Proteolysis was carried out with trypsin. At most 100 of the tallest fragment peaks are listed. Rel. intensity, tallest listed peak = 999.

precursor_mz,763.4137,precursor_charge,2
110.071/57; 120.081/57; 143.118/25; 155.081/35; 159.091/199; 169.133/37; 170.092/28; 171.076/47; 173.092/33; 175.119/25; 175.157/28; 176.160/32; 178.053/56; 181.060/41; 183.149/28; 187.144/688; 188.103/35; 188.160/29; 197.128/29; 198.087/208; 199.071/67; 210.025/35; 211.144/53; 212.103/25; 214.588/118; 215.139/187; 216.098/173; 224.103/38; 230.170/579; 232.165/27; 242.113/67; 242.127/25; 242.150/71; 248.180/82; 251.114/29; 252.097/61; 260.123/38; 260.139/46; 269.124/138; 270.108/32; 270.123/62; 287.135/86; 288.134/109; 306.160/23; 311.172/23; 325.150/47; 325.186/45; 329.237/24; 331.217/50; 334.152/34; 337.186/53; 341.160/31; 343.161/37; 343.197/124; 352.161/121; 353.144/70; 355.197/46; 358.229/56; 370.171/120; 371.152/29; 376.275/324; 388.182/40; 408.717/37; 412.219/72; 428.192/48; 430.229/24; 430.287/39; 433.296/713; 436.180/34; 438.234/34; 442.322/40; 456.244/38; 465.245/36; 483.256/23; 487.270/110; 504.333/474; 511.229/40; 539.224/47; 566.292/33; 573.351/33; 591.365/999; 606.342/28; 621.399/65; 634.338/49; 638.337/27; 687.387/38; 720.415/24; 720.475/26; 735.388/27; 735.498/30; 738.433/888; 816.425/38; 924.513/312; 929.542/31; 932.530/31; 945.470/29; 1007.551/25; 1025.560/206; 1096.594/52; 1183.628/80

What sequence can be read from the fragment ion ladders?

The 2+ precursor at m/z 763.4137 corresponds to a neutral mass of 1524.813 Da.

y series from the C-terminal end, starting value H2O + H+ (19.018):
y1 376.275: +357.257 = K(+229.16)
y2 433.296: +57.021 = G
y3 504.333: +71.037 = A
y4 591.365: +87.032 = S
y5 738.433: +147.068 = F
y6 924.513: +186.080 = W
y7 1025.560: +101.047 = T
y8 1096.594: +71.034 = A
y9 1183.628: +87.034 = S
The gap from the last y ion to the whole peptide (MH+) is 342.19, which corresponds to a gap that fits R + W (order open)

Here is the b series, read from the N-terminus and starting from a proton (1.007):
b2 215.139: +214.132 = a gap that fits L/I + T (order open)
b3 343.197: +128.058 = Q
b4 430.229: +87.032 = S

These singly charged ions give only part of the sequence: {214.132}QSATWFSAGK[+229.1629].

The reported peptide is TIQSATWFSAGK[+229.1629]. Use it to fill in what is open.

The gap of 214.132 is TI, calculated 214.132.
The whole peptide comes to 1524.814 Da, against 1524.813 measured.

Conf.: confident, 99%
Identified fragments: 376.275 y1 | 433.296 y2 | 504.333 y3 | 591.365 y4 | 738.433 y5 | 924.513 y6 | 1025.560 y7 | 1096.594 y8 | 1183.628 y9 | 215.139 b2 | 343.197 b3 | 430.229 b4 | 573.351 y4-H2O | 1007.551 y7-H2O | 197.128 b2-H2O | 325.186 b3-H2O | 412.219 b4-H2O | 483.256 b5-H2O | 187.144 a2 | 155.081 int AT-H2O | 173.092 int AT | 188.103 int QS-CO | 198.087 int QS-H2O | 216.098 int QS | 242.113 int SAT-H2O | 242.150 int IQ | 260.123 int SAT | 260.139 int TW-CO | 269.124 int QSA-H2O | 270.123 int TW-H2O | 287.135 int QSA | 288.134 int TW | 306.160 int WF-CO | 334.152 int WF | 388.182 int QSAT | 120.081 immonium F | 159.091 immonium W | 230.170 tag ion